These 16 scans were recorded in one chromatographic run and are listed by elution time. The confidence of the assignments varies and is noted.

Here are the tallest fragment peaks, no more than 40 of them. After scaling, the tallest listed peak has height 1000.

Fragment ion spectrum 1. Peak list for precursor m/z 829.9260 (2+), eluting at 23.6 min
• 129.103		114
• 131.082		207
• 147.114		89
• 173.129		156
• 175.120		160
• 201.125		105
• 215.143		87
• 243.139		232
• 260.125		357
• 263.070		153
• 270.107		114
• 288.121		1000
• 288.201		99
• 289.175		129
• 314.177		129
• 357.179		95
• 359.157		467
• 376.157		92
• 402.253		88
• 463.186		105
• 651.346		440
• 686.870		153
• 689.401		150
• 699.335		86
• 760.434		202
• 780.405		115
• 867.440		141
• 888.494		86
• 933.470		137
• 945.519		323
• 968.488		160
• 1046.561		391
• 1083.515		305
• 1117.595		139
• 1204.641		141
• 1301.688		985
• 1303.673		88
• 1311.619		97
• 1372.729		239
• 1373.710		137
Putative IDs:
1. (+27.99)-TIAQGNLSNTDVQAAK | 35%
Neutral mass: 1657.837 Da
Annotation:
• 129.103		114 y1-H2O
• 131.082		207 unknown
• 147.114		89 y1
• 173.129		156 unknown
• 175.120		160 unknown
• 201.125		105 y2-NH3
• 215.143		87 a2
• 243.139		232 unknown
• 260.125		357 unknown
• 263.070		153 unknown
• 270.107		114 unknown
• 288.121		1000 unknown
• 288.201		99 unknown
• 289.175		129 unknown
• 314.177		129 b3
• 357.179		95 unknown
• 359.157		467 unknown
• 376.157		92 unknown
• 402.253		88 unknown
• 463.186		105 unknown
• 651.346		440 unknown
• 686.870		153 unknown
• 689.401		150 unknown
• 699.335		86 unknown
• 760.434		202 unknown
• 780.405		115 unknown
• 867.440		141 unknown
• 888.494		86 unknown
• 933.470		137 y9
• 945.519		323 unknown
• 968.488		160 unknown
• 1046.561		391 y10
• 1083.515		305 unknown
• 1117.595		139 unknown
• 1204.641		141 unknown
• 1301.688		985 unknown
• 1303.673		88 unknown
• 1311.619		97 unknown
• 1372.729		239 unknown
• 1373.710		137 unknown

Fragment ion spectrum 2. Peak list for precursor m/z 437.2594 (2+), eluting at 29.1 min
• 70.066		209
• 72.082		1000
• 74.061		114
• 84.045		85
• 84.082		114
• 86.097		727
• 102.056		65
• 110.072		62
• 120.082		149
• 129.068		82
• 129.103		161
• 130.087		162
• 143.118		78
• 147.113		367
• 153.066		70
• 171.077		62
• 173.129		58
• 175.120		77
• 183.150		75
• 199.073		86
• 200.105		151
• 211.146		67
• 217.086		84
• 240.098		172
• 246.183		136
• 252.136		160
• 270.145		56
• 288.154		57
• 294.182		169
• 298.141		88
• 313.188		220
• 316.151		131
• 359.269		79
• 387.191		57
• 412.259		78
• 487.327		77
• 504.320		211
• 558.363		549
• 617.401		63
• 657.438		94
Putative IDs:
1. (+27.99)-STVAQLVK | 85%
PTMs: formylation on the N-terminus; Molecular formula: C38H68N10O13; Explained intensity: 71%; Neutral mass: 872.504 Da
Annotation:
• 70.066		209 unknown
• 72.082		1000 imm V
• 74.061		114 imm T
• 84.045		85 imm Q-NH3
• 84.082		114 imm K-NH3
• 86.097		727 imm L/I
• 102.056		65 unknown
• 110.072		62 unknown
• 120.082		149 unknown
• 129.068		82 unknown
• 129.103		161 y1-H2O
• 130.087		162 y1-NH3
• 143.118		78 unknown
• 147.113		367 y1
• 153.066		70 unknown
• 171.077		62 unknown
• 173.129		58 unknown
• 175.120		77 unknown
• 183.150		75 unknown
• 199.073		86 b2-H2O
• 200.105		151 AQ internal
• 211.146		67 unknown
• 217.086		84 b2
• 240.098		172 unknown
• 246.183		136 y2
• 252.136		160 unknown
• 270.145		56 unknown
• 288.154		57 a3
• 294.182		169 unknown
• 298.141		88 b3-H2O
• 313.188		220 AQL internal
• 316.151		131 b3
• 359.269		79 y3
• 387.191		57 b4
• 412.259		78 VAQL internal
• 487.327		77 y4
• 504.320		211 unknown
• 558.363		549 y5
• 617.401		63 unknown
• 657.438		94 y6

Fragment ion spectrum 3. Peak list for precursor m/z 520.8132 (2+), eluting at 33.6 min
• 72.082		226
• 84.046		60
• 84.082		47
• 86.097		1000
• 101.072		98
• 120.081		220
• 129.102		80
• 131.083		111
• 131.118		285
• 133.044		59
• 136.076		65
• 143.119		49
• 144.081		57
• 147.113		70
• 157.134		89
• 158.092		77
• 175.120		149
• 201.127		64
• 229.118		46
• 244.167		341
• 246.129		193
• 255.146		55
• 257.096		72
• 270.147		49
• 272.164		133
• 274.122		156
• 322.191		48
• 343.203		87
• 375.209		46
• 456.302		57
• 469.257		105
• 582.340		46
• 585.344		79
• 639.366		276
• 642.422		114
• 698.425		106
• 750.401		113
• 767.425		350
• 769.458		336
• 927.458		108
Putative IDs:
1. (+57.02)-TLAIELAPR | 55%
Neutral mass: 1039.612 Da
Annotation:
• 72.082		226 unknown
• 84.046		60 imm E-H2O
• 84.082		47 unknown
• 86.097		1000 imm L/I
• 101.072		98 unknown
• 120.081		220 unknown
• 129.102		80 unknown
• 131.083		111 a1
• 131.118		285 unknown
• 133.044		59 unknown
• 136.076		65 unknown
• 143.119		49 unknown
• 144.081		57 unknown
• 147.113		70 unknown
• 157.134		89 unknown
• 158.092		77 y1-NH3
• 175.120		149 y1
• 201.127		64 unknown
• 229.118		46 unknown
• 244.167		341 a2
• 246.129		193 unknown
• 255.146		55 y2-NH3
• 257.096		72 unknown
• 270.147		49 unknown
• 272.164		133 b2
• 274.122		156 unknown
• 322.191		48 unknown
• 343.203		87 b3
• 375.209		46 unknown
• 456.302		57 y4
• 469.257		105 unknown
• 582.340		46 unknown
• 585.344		79 y5
• 639.366		276 unknown
• 642.422		114 unknown
• 698.425		106 y6
• 750.401		113 unknown
• 767.425		350 unknown
• 769.458		336 b7
• 927.458		108 unknown

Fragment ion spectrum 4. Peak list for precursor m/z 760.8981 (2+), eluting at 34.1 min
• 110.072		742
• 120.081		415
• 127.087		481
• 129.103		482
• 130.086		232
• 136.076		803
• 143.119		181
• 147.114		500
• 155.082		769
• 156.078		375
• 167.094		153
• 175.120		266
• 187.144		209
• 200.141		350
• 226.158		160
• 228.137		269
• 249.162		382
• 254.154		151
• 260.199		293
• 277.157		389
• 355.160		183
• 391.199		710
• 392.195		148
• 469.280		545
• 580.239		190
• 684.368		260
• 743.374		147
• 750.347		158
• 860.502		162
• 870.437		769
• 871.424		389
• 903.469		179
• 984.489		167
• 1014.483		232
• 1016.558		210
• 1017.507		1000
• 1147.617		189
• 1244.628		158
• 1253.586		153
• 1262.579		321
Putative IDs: unknown
Neutral mass: 1519.782 Da

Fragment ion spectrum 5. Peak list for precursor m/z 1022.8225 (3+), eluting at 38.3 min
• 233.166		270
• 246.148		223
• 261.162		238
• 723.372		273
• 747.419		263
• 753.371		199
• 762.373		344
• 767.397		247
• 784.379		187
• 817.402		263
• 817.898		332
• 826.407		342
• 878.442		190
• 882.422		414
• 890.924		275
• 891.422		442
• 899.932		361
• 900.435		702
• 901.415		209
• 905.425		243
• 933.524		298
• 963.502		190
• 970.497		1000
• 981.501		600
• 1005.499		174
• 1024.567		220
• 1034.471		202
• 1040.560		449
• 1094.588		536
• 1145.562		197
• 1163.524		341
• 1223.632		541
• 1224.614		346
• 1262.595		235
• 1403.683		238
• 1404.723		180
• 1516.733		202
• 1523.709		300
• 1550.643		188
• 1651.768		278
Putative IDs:
1. K(+14.02)FPVFNPATEEELC(+57.02)QVEEGDKEDVDK | 35%
Neutral mass: 3065.446 Da
Annotation:
• 233.166		270 unknown
• 246.148		223 unknown
• 261.162		238 unknown
• 723.372		273 unknown
• 747.419		263 b6
• 753.371		199 unknown
• 762.373		344 unknown
• 767.397		247 unknown
• 784.379		187 unknown
• 817.402		263 unknown
• 817.898		332 unknown
• 826.407		342 unknown
• 878.442		190 unknown
• 882.422		414 unknown
• 890.924		275 unknown
• 891.422		442 unknown
• 899.932		361 unknown
• 900.435		702 unknown
• 901.415		209 unknown
• 905.425		243 y8
• 933.524		298 unknown
• 963.502		190 unknown
• 970.497		1000 unknown
• 981.501		600 unknown
• 1005.499		174 unknown
• 1024.567		220 unknown
• 1034.471		202 y9
• 1040.560		449 unknown
• 1094.588		536 unknown
• 1145.562		197 unknown
• 1163.524		341 y10
• 1223.632		541 unknown
• 1224.614		346 unknown
• 1262.595		235 y11
• 1403.683		238 b12
• 1404.723		180 unknown
• 1516.733		202 unknown
• 1523.709		300 unknown
• 1550.643		188 y13
• 1651.768		278 unknown

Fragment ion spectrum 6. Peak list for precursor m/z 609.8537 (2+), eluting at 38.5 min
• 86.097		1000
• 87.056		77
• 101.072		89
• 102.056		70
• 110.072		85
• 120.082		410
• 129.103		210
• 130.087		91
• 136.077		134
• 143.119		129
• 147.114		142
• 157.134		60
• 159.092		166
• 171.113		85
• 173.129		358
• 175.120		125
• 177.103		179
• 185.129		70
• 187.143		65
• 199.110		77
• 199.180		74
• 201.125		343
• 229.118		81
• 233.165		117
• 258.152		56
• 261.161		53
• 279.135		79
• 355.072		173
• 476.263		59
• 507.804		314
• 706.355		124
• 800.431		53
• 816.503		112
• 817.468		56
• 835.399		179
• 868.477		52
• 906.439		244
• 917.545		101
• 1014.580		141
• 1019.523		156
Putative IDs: not identified
Neutral mass: 1217.693 Da

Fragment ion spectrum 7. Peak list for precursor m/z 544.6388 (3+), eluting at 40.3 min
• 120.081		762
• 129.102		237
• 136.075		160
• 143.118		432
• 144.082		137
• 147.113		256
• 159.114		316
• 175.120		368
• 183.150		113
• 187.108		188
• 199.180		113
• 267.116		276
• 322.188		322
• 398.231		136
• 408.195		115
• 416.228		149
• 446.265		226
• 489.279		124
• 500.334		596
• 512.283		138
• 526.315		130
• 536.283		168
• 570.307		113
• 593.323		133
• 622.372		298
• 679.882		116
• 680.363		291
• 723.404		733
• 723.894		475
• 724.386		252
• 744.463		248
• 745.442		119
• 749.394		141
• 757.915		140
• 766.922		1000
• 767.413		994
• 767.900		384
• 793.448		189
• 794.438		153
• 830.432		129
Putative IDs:
1. VSSDEDLK(+14.02)LTELLR | 75%
2. VSSDE(+14.02)DLKLTELLR | 5%
Neutral mass: 1630.895 Da
Annotation, taking the likeliest candidate:
• 120.081		762 unknown
• 129.102		237 unknown
• 136.075		160 unknown
• 143.118		432 unknown
• 144.082		137 unknown
• 147.113		256 unknown
• 159.114		316 a2
• 175.120		368 y1
• 183.150		113 unknown
• 187.108		188 b2
• 199.180		113 unknown
• 267.116		276 unknown
• 322.188		322 unknown
• 398.231		136 unknown
• 408.195		115 unknown
• 416.228		149 unknown
• 446.265		226 unknown
• 489.279		124 unknown
• 500.334		596 y8 2+
• 512.283		138 unknown
• 526.315		130 unknown
• 536.283		168 unknown
• 570.307		113 unknown
• 593.323		133 unknown
• 622.372		298 y10 2+
• 679.882		116 y11 2+
• 680.363		291 unknown
• 723.404		733 y12 2+
• 723.894		475 unknown
• 724.386		252 unknown
• 744.463		248 y6
• 745.442		119 unknown
• 749.394		141 unknown
• 757.915		140 y13-H2O 2+
• 766.922		1000 y13 2+
• 767.413		994 unknown
• 767.900		384 unknown
• 793.448		189 unknown
• 794.438		153 unknown
• 830.432		129 unknown

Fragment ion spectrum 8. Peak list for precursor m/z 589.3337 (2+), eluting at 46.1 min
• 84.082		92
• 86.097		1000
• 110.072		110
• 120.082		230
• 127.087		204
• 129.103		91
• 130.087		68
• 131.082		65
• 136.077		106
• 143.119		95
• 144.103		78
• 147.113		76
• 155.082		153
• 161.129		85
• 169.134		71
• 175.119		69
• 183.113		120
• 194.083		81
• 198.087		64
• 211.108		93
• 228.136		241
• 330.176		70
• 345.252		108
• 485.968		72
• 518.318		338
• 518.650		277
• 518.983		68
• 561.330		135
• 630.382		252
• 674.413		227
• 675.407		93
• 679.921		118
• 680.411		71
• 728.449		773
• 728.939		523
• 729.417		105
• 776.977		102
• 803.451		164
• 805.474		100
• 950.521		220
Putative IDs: unidentified
Neutral mass: 1176.653 Da

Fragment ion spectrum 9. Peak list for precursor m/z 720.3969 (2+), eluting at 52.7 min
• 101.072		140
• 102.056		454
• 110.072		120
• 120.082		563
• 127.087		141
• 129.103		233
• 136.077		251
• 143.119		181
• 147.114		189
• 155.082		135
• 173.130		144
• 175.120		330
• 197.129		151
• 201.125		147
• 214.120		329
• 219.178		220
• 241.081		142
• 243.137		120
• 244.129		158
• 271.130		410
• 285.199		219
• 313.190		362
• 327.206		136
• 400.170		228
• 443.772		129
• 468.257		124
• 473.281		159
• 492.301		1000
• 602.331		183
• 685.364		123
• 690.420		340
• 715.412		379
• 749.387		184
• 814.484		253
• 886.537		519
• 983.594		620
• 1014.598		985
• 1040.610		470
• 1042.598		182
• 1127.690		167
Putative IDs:
1. (+27.99)-LEEGPPVTTVLTR | 85%
PTMs: formylation on the N-terminus; Molecular formula: C63H106N16O22; Explained intensity: 41%; Neutral mass: 1438.779 Da
Annotation:
• 101.072		140 unknown
• 102.056		454 imm E
• 110.072		120 unknown
• 120.082		563 unknown
• 127.087		141 unknown
• 129.103		233 unknown
• 136.077		251 unknown
• 143.119		181 unknown
• 147.114		189 unknown
• 155.082		135 unknown
• 173.130		144 unknown
• 175.120		330 y1
• 197.129		151 unknown
• 201.125		147 unknown
• 214.120		329 unknown
• 219.178		220 unknown
• 241.081		142 unknown
• 243.137		120 a2
• 244.129		158 unknown
• 271.130		410 b2
• 285.199		219 unknown
• 313.190		362 unknown
• 327.206		136 unknown
• 400.170		228 b3
• 443.772		129 y8 2+
• 468.257		124 unknown
• 473.281		159 unknown
• 492.301		1000 y9 2+
• 602.331		183 unknown
• 685.364		123 unknown
• 690.420		340 y6
• 715.412		379 unknown
• 749.387		184 unknown
• 814.484		253 unknown
• 886.537		519 y8
• 983.594		620 y9
• 1014.598		985 unknown
• 1040.610		470 y10
• 1042.598		182 unknown
• 1127.690		167 unknown

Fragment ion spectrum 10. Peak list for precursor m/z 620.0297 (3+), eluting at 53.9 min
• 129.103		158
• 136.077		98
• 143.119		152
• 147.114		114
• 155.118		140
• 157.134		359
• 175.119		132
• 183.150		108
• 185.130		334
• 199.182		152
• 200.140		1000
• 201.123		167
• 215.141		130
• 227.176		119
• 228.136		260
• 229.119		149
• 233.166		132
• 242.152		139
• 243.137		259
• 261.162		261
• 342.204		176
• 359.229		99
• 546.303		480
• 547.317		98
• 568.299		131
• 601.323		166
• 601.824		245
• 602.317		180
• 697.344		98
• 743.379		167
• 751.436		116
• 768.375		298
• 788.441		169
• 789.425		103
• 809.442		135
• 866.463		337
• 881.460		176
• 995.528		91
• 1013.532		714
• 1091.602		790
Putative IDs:
1. ALIEVLQPLIAEH(+57.02)QAR | 40%
Neutral mass: 1857.067 Da
Annotation:
• 129.103		158 unknown
• 136.077		98 unknown
• 143.119		152 unknown
• 147.114		114 unknown
• 155.118		140 unknown
• 157.134		359 a2
• 175.119		132 y1
• 183.150		108 unknown
• 185.130		334 b2
• 199.182		152 unknown
• 200.140		1000 unknown
• 201.123		167 unknown
• 215.141		130 unknown
• 227.176		119 unknown
• 228.136		260 unknown
• 229.119		149 unknown
• 233.166		132 unknown
• 242.152		139 unknown
• 243.137		259 unknown
• 261.162		261 unknown
• 342.204		176 IEV internal
• 359.229		99 unknown
• 546.303		480 y9 2+
• 547.317		98 unknown
• 568.299		131 y4
• 601.323		166 y10-H2O 2+
• 601.824		245 y10-NH3 2+
• 602.317		180 unknown
• 697.344		98 y5
• 743.379		167 unknown
• 751.436		116 unknown
• 768.375		298 y6
• 788.441		169 unknown
• 789.425		103 unknown
• 809.442		135 unknown
• 866.463		337 unknown
• 881.460		176 y7
• 995.528		91 unknown
• 1013.532		714 unknown
• 1091.602		790 y9

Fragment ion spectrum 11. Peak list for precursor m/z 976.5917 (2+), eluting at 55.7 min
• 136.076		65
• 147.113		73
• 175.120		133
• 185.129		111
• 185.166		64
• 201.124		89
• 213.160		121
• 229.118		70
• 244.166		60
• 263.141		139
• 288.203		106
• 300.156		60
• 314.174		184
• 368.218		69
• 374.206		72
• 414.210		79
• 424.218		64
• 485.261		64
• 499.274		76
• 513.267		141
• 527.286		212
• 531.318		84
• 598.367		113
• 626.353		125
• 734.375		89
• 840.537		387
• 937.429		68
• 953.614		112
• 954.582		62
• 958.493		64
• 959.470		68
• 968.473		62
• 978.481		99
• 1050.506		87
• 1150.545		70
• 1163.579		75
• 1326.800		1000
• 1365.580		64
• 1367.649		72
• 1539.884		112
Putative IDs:
1. IAEVGGVPYLLPLVNQK(+14.02)K | 35%
Neutral mass: 1951.169 Da
Annotation:
• 136.076		65 imm Y
• 147.113		73 y1
• 175.120		133 unknown
• 185.129		111 b2
• 185.166		64 LV-CO internal
• 201.124		89 EV-CO internal
• 213.160		121 LV internal
• 229.118		70 EV internal
• 244.166		60 unknown
• 263.141		139 unknown
• 288.203		106 unknown
• 300.156		60 AEV internal
• 314.174		184 b3
• 368.218		69 unknown
• 374.206		72 PYL internal
• 414.210		79 unknown
• 424.218		64 unknown
• 485.261		64 unknown
• 499.274		76 unknown
• 513.267		141 unknown
• 527.286		212 b6
• 531.318		84 y4
• 598.367		113 unknown
• 626.353		125 b7
• 734.375		89 unknown
• 840.537		387 y7
• 937.429		68 unknown
• 953.614		112 y8
• 954.582		62 unknown
• 958.493		64 unknown
• 959.470		68 unknown
• 968.473		62 unknown
• 978.481		99 unknown
• 1050.506		87 unknown
• 1150.545		70 unknown
• 1163.579		75 unknown
• 1326.800		1000 y11
• 1365.580		64 unknown
• 1367.649		72 unknown
• 1539.884		112 unknown

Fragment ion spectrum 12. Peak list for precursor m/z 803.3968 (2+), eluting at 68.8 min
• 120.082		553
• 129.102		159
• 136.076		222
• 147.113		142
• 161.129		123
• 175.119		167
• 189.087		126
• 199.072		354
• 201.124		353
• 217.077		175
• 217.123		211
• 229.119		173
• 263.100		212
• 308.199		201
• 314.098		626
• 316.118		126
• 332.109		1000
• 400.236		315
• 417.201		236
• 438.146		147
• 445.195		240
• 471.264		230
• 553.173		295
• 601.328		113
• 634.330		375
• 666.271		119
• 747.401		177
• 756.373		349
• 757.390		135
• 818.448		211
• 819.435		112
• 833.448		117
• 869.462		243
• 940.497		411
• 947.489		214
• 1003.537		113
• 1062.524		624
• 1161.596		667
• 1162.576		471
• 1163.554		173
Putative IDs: unknown
Neutral mass: 1604.779 Da

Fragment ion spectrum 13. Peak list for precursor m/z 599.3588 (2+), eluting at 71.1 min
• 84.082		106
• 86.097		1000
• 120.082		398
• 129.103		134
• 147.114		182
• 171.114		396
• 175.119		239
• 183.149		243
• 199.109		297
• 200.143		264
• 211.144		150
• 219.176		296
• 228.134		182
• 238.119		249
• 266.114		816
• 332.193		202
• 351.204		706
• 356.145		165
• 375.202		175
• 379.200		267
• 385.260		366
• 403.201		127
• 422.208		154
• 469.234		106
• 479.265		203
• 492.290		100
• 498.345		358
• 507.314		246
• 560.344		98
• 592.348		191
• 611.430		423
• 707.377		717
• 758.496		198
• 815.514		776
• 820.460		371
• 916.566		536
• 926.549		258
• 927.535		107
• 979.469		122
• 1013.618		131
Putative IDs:
1. (+27.99)-GVPTGFILPIR | 85%
PTMs: formylation on the N-terminus; Molecular formula: C57H92N14O14; Explained intensity: 50%; Neutral mass: 1196.703 Da
Annotation:
• 84.082		106 unknown
• 86.097		1000 imm L/I
• 120.082		398 imm F
• 129.103		134 unknown
• 147.114		182 unknown
• 171.114		396 PT-CO internal
• 175.119		239 y1
• 183.149		243 LP-CO internal
• 199.109		297 PT internal
• 200.143		264 unknown
• 211.144		150 LP internal
• 219.176		296 unknown
• 228.134		182 unknown
• 238.119		249 unknown
• 266.114		816 unknown
• 332.193		202 unknown
• 351.204		706 unknown
• 356.145		165 unknown
• 375.202		175 unknown
• 379.200		267 unknown
• 385.260		366 y3
• 403.201		127 PTGF internal
• 422.208		154 b5-H2O
• 469.234		106 unknown
• 479.265		203 unknown
• 492.290		100 unknown
• 498.345		358 y4
• 507.314		246 y9 2+
• 560.344		98 unknown
• 592.348		191 unknown
• 611.430		423 y5
• 707.377		717 unknown
• 758.496		198 y6
• 815.514		776 y7
• 820.460		371 unknown
• 916.566		536 y8
• 926.549		258 unknown
• 927.535		107 unknown
• 979.469		122 unknown
• 1013.618		131 y9

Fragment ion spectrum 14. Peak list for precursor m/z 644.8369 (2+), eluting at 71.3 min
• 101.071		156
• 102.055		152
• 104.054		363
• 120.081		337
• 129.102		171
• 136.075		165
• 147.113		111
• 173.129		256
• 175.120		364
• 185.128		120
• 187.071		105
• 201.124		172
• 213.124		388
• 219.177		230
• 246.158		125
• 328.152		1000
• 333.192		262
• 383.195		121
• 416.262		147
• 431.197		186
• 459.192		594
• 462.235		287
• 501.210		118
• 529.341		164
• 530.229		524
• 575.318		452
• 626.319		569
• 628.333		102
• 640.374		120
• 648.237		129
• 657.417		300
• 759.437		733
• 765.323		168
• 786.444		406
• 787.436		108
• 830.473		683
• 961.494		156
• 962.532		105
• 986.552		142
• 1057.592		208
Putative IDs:
1. (+27.99)-LADMALALESAR | 90%
PTMs: formylation on the N-terminus; Molecular formula: C54H93N15O19S; Explained intensity: 59%; Neutral mass: 1287.659 Da
Annotation:
• 101.071		156 unknown
• 102.055		152 imm E
• 104.054		363 imm M
• 120.081		337 unknown
• 129.102		171 unknown
• 136.075		165 unknown
• 147.113		111 unknown
• 173.129		256 unknown
• 175.120		364 y1
• 185.128		120 a2
• 187.071		105 AD internal
• 201.124		172 unknown
• 213.124		388 b2
• 219.177		230 unknown
• 246.158		125 y2
• 328.152		1000 b3
• 333.192		262 y3
• 383.195		121 unknown
• 416.262		147 unknown
• 431.197		186 a4
• 459.192		594 b4
• 462.235		287 y4
• 501.210		118 unknown
• 529.341		164 unknown
• 530.229		524 b5
• 575.318		452 y5
• 626.319		569 unknown
• 628.333		102 y6-H2O
• 640.374		120 unknown
• 648.237		129 unknown
• 657.417		300 unknown
• 759.437		733 y7
• 765.323		168 unknown
• 786.444		406 unknown
• 787.436		108 unknown
• 830.473		683 y8
• 961.494		156 unknown
• 962.532		105 unknown
• 986.552		142 unknown
• 1057.592		208 unknown

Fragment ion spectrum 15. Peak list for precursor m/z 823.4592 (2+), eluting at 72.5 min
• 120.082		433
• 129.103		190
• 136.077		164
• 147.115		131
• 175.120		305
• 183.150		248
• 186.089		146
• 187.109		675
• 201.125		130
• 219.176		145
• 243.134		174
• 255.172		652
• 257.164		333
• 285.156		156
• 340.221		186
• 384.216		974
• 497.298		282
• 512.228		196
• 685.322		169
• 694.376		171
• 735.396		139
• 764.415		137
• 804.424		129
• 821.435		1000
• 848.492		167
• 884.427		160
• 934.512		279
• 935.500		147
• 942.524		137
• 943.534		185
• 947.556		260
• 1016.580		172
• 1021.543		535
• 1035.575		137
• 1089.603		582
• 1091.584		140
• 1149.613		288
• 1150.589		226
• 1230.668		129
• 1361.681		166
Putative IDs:
1. (+27.99)-LLELQSIGTNNFLR | 85%
PTMs: formylation on the N-terminus; Molecular formula: C73H120N20O23; Explained intensity: 49%; Neutral mass: 1644.904 Da
Annotation:
• 120.082		433 imm F
• 129.103		190 unknown
• 136.077		164 unknown
• 147.115		131 unknown
• 175.120		305 y1
• 183.150		248 unknown
• 186.089		146 unknown
• 187.109		675 unknown
• 201.125		130 SI internal
• 219.176		145 unknown
• 243.134		174 LE internal
• 255.172		652 b2
• 257.164		333 unknown
• 285.156		156 unknown
• 340.221		186 unknown
• 384.216		974 b3
• 497.298		282 b4
• 512.228		196 unknown
• 685.322		169 unknown
• 694.376		171 b6-H2O
• 735.396		139 unknown
• 764.415		137 y6
• 804.424		129 unknown
• 821.435		1000 y7
• 848.492		167 unknown
• 884.427		160 unknown
• 934.512		279 y8
• 935.500		147 unknown
• 942.524		137 unknown
• 943.534		185 unknown
• 947.556		260 unknown
• 1016.580		172 unknown
• 1021.543		535 y9
• 1035.575		137 unknown
• 1089.603		582 unknown
• 1091.584		140 unknown
• 1149.613		288 y10
• 1150.589		226 unknown
• 1230.668		129 unknown
• 1361.681		166 unknown

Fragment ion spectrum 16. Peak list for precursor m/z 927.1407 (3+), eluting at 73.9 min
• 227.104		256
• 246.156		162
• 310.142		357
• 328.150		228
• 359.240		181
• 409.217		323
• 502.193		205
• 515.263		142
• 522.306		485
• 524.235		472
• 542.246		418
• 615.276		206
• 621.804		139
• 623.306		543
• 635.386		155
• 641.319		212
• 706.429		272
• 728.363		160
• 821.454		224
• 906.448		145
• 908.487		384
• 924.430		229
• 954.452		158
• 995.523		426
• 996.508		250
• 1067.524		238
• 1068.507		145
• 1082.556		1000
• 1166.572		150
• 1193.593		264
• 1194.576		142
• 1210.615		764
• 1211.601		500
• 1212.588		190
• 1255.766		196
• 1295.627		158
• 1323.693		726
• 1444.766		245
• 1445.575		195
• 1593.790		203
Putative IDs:
1. (+27.99)-VSPETVDSVIMGNVLQSSSDAIYLAR | 90%
PTMs: formylation on the N-terminus; Molecular formula: C119H195N31O43S; Explained intensity: 65%; Neutral mass: 2778.400 Da
Annotation:
• 227.104		256 PE internal
• 246.156		162 y2
• 310.142		357 PET-H2O internal
• 328.150		228 PET internal
• 359.240		181 y3
• 409.217		323 unknown
• 502.193		205 unknown
• 515.263		142 unknown
• 522.306		485 y4
• 524.235		472 b5-H2O
• 542.246		418 b5
• 615.276		206 unknown
• 621.804		139 unknown
• 623.306		543 b6-H2O
• 635.386		155 y5
• 641.319		212 b6
• 706.429		272 y6
• 728.363		160 unknown
• 821.454		224 y7
• 906.448		145 unknown
• 908.487		384 y8
• 924.430		229 b9-H2O
• 954.452		158 unknown
• 995.523		426 y9
• 996.508		250 unknown
• 1067.524		238 unknown
• 1068.507		145 unknown
• 1082.556		1000 y10
• 1166.572		150 unknown
• 1193.593		264 y11-NH3
• 1194.576		142 unknown
• 1210.615		764 y11
• 1211.601		500 unknown
• 1212.588		190 unknown
• 1255.766		196 unknown
• 1295.627		158 unknown
• 1323.693		726 y12
• 1444.766		245 unknown
• 1445.575		195 unknown
• 1593.790		203 unknown

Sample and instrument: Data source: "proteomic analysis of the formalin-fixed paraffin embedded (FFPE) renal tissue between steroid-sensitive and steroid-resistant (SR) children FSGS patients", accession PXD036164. The sample comes from Homo sapiens. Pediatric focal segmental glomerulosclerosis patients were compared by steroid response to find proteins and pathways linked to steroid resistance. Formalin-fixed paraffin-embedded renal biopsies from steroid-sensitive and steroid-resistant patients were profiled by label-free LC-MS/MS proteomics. Digestion: trypsin. Mass spectrometer: Q Exactive HF. Fragmentation method: HCD.